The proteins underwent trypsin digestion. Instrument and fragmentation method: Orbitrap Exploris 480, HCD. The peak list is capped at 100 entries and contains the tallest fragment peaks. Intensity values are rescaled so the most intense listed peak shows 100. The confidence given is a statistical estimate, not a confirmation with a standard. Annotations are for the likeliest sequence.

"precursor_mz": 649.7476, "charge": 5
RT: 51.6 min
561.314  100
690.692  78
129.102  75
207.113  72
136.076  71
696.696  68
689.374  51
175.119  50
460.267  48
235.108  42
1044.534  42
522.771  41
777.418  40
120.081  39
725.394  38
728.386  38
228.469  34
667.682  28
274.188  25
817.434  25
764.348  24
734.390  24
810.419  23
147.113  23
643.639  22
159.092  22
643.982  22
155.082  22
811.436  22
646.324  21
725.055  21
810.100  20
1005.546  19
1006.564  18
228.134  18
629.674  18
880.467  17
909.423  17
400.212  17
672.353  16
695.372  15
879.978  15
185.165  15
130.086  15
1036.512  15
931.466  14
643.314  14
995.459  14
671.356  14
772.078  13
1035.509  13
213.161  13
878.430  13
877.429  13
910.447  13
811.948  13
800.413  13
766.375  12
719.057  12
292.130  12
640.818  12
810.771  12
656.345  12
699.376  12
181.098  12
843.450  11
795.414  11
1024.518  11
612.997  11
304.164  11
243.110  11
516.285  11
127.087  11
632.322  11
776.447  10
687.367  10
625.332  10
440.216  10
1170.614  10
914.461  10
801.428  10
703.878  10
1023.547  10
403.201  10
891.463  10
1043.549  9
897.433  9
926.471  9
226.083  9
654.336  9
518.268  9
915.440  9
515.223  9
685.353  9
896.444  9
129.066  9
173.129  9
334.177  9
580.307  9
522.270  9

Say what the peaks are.
y1 +R = 175.119, y2 +V = 274.188, y3 +W = 460.267, y4 +T = 561.314, y5 +Q = 689.374, y6 +Q = 817.434, y7 +N = 931.466, y15³⁺ = 625.332, y19²⁺ = 1170.614, b2 +SF = 235.108, b3 +V = 334.177, b7 = 777.418, b14²⁺ = 811.436, b15²⁺ +H = 879.978, b16³⁺ +Q = 629.674, b17³⁺ +N = 667.682, b18²⁺ +S = 1044.534, b18³⁺ = 696.696, b19³⁺ +L = 734.390, b20³⁺ +L = 772.078, b21³⁺ +N = 810.100, y5-H2O = 671.356, y5-NH3 = 672.353, y6-NH3 = 800.413, y6-H2O²⁺ = 400.212, y7-NH3 = 914.461, b4-H2O = 403.201, b5-H2O = 516.285, b9-H2O = 1043.549, b9-NH3²⁺ = 522.771, a2 = 207.113, internal LN = 228.134, internal QN = 243.110, F immonium = 120.081, W immonium = 159.092

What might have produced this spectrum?
SFVSIKDQRPVNHLHQNSLLNQQTWVR
Estimated confidence: 99%

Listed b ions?
b2, b3, b7, b14, b15, b16, b17, b18, b19, b20 and b21.